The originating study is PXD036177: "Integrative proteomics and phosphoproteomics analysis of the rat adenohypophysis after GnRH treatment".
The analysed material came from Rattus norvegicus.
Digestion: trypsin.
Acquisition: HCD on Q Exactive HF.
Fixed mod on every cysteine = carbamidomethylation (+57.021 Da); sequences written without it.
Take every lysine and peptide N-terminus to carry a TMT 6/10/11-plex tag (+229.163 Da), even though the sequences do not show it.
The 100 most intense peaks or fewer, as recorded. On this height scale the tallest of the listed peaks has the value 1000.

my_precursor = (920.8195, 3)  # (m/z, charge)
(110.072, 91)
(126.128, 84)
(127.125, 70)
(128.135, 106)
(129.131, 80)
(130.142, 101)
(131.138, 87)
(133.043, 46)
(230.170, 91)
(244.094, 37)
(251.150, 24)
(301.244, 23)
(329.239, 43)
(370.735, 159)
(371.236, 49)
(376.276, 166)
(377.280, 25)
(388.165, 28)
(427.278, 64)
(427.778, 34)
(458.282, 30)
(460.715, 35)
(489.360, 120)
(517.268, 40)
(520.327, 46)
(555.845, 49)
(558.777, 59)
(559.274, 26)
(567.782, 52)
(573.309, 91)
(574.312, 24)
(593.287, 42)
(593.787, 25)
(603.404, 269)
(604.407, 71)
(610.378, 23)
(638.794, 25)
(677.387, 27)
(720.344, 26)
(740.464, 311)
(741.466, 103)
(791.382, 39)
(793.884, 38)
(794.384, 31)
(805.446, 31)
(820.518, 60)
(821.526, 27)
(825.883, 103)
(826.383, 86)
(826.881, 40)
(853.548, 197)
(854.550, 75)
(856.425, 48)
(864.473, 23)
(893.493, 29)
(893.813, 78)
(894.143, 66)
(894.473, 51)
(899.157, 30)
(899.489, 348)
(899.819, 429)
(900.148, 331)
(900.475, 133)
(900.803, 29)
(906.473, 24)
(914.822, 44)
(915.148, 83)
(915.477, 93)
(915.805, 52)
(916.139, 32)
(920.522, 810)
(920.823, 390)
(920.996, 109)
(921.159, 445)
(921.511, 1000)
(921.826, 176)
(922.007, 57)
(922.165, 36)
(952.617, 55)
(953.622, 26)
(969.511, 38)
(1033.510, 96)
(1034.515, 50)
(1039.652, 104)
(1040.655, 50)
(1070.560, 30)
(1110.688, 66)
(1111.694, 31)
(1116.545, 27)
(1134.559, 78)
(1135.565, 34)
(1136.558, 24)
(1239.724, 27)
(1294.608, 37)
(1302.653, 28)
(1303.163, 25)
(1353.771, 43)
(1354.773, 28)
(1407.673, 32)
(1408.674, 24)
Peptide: VEDM[+15.9949]AELTCLNEASVLHNLK, almost certain, 99%
Modifications: oxidation on M4 | Formula: C112[13C]8H200N28[15N]2O39S2 | Calculated monoisotopic mass: 2759.4239 Da | Precursor error: +4.6 ppm | Matched intensity: 65% | Bond coverage: 17 of 19 | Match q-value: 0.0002 | Observed mass: 2759.437 Da | Order taken from the database: E6-L7, C9-L10
Explained peaks: 376.276 y1, 489.360 y2, 603.404 y3, 740.464 y4, 370.735 y4(2+), 853.548 y5, 427.278 y5(2+), 952.617 y6, 1039.652 y7, 520.327 y7(2+), 1110.688 y8, 555.845 y8(2+), 1239.724 y9, 1353.771 y10, 677.387 y10(2+), 864.473 y13(2+), 329.239 b1, 458.282 b2, 573.309 b3, 720.344 b4, 791.382 b5, 1033.510 b7, 1134.559 b8, 1407.673 b10, 856.425 b6-CH4SO, 969.511 b7-CH4SO, 1070.560 b8-CH4SO, 1116.545 b8-H2O, 301.244 a1, 899.489 precursor-CH4SO(3+), 914.822 precursor-H2O(3+), 915.148 precursor-NH3(3+), 920.823 precursor(3+), 244.094 internal-NE, 251.150 internal-LH, 388.165 internal-CLN, 110.072 imm. H, 133.043 imm. C(cam), 230.170 whole tag, 126.128 reporter ion, 127.125 reporter ion, 128.135 reporter ion, 129.131 reporter ion, 130.142 reporter ion, 131.138 reporter ion, 371.236 y4(2+) isotope, 377.280 y1 isotope, 427.778 y5(2+) isotope, 574.312 b3 isotope, 604.407 y3 isotope, 741.466 y4 isotope, 854.550 y5 isotope, 899.819 precursor-CH4SO(3+) isotope, 900.148 precursor-CH4SO(3+) 2nd isotope, 900.475 precursor-CH4SO(3+) 3rd isotope, 915.477 precursor-NH3(3+) isotope, 915.805 precursor-NH3(3+) 2nd isotope, 916.139 precursor-NH3(3+) 3rd isotope, 921.159 precursor(3+) isotope, 953.622 y6 isotope, 1034.515 b7 isotope, 1040.655 y7 isotope, 1111.694 y8 isotope, 1135.565 b8 isotope, 1354.773 y10 isotope, 1408.674 b10 isotope